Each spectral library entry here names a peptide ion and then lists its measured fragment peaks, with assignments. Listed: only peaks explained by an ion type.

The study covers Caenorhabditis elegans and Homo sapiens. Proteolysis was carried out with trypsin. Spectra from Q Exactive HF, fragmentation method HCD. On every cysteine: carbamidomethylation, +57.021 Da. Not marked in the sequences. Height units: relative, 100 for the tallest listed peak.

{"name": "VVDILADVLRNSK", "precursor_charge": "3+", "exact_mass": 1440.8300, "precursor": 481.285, "data": [[129.103, 44, "y1-H2O"], [130.086, 29, "y1-NH3"], [147.113, 49, "y1"], [171.149, 100, "a2"], [199.145, 23, "b2"], [234.146, 7, "y2"], [300.156, 12, "internal LAD"], [314.170, 10, "b3"], [328.186, 6, "internal VDI"], [342.204, 13, "internal DIL"], [451.755, 15, "y8 2+"], [504.288, 6, "y4"], [508.300, 30, "y9 2+"], [564.844, 8, "y10 2+"], [617.370, 10, "y5"], [622.357, 9, "y11 2+"], [716.446, 15, "y6"], [831.473, 27, "y7"], [885.495, 6, "y8-NH3"], [902.513, 43, "y8"], [1015.588, 24, "y9"]]}
Confidence: 99%

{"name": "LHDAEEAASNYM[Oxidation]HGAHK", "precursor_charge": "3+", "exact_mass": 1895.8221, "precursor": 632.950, "data": [[136.076, 53, "imm. Y"], [147.113, 36, "y1"], [159.077, 18, "internal AS"], [173.092, 8, "internal AE-CO"], [187.072, 22, "internal DA"], [201.087, 11, "internal AE"], [223.155, 36, "a2"], [251.150, 100, "b2"], [253.093, 21, "internal HD"], [259.093, 9, "internal EE"], [284.171, 18, "y2"], [316.114, 15, "internal DAE"], [330.129, 9, "internal AEE"], [366.178, 25, "b3"], [412.231, 23, "y4"], [437.218, 8, "b4"], [445.155, 8, "internal DAEE"], [549.291, 22, "y5"], [566.255, 16, "b5"], [595.250, 15, "y16 3+"], [695.299, 16, "b6"], [696.314, 14, "y6"], [766.337, 21, "b7"], [823.846, 10, "y15 2+"], [837.378, 12, "b8"], [859.380, 8, "y7"], [909.435, 8, "y8-CH4SO"], [996.464, 15, "y9-CH4SO"], [1060.465, 12, "y9"]]}
Confidence: 99%

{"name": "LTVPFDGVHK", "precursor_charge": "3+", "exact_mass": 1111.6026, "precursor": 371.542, "data": [[84.081, 14, "imm. K-NH3"], [86.097, 100, "imm. L/I"], [88.040, 4, "imm. D"], [110.072, 21, "imm. H"], [120.081, 34, "imm. F"], [129.103, 16, "y1-H2O"], [130.087, 10, "y1-NH3"], [147.113, 20, "y1"], [173.129, 38, "internal TV-CO"], [183.113, 5, "internal TV-H2O"], [187.144, 16, "a2"], [197.128, 11, "b2-H2O"], [201.124, 14, "internal TV"], [215.139, 8, "b2"], [217.134, 13, "internal PF-CO"], [245.128, 5, "internal PF"], [266.162, 10, "y2-H2O"], [284.171, 16, "y2"], [294.155, 3, "internal GVH"], [296.197, 3, "b3-H2O"], [360.157, 5, "internal PFD"], [391.203, 6, "y7-H2O 2+"], [400.209, 22, "y7 2+"], [409.184, 3, "internal DGVH"], [440.262, 9, "y4"], [555.290, 11, "y5"], [653.304, 3, "internal PFDGVH"], [684.351, 3, "y6-H2O"], [702.357, 13, "y6"], [799.414, 10, "y7"]]}
Confidence: 99%

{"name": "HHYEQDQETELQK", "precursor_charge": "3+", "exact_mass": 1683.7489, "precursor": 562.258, "data": [[129.102, 88, "y1-H2O"], [130.087, 51, "y1-NH3"], [136.076, 45, "imm. Y"], [147.113, 91, "y1"], [213.088, 19, "internal ET-H2O"], [231.099, 24, "internal ET"], [242.149, 20, "internal LQ"], [244.094, 19, "internal QD"], [257.162, 22, "y2-H2O"], [258.144, 48, "y2-NH3"], [275.125, 100, "b2"], [275.171, 26, "y2"], [284.120, 36, "b4 2+"], [348.151, 18, "b5 2+"], [388.256, 26, "y3"], [397.150, 16, "b6-NH3 2+"], [405.662, 45, "b6 2+"], [420.177, 42, "b3-H2O"], [438.188, 25, "b3"], [567.229, 41, "b4"], [618.349, 37, "y5"], [747.388, 28, "y6"], [810.321, 21, "b6"], [858.428, 20, "y7-NH3"]]}
Confidence: 99%

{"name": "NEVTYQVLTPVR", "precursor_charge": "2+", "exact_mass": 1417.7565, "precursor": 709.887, "data": [[101.072, 18, "imm. Q"], [102.055, 20, "imm. E"], [112.087, 10, "imm. R-NH3"], [136.076, 48, "imm. Y"], [158.092, 14, "y1-NH3"], [169.134, 15, "internal PV-CO"], [173.128, 10, "internal VT-CO"], [175.119, 80, "y1"], [183.113, 10, "internal VT-H2O"], [185.164, 9, "internal VL-CO"], [187.144, 11, "internal LT-CO"], [197.128, 11, "internal PV"], [201.123, 22, "internal VT"], [213.159, 10, "internal VL"], [215.138, 14, "internal LT"], [216.098, 47, "a2"], [226.082, 27, "b2-H2O"], [228.136, 16, "internal QV"], [244.093, 100, "b2"], [292.129, 11, "internal YQ"], [343.161, 37, "b3"], [354.216, 14, "y3-NH3"], [371.240, 32, "y3"], [426.197, 14, "b4-H2O"], [472.288, 33, "y4"], [585.371, 27, "y5"], [684.443, 29, "y6"], [812.502, 34, "y7"], [975.565, 37, "y8"], [1076.613, 75, "y9"], [1175.685, 27, "y10"]]}
Confidence: 99%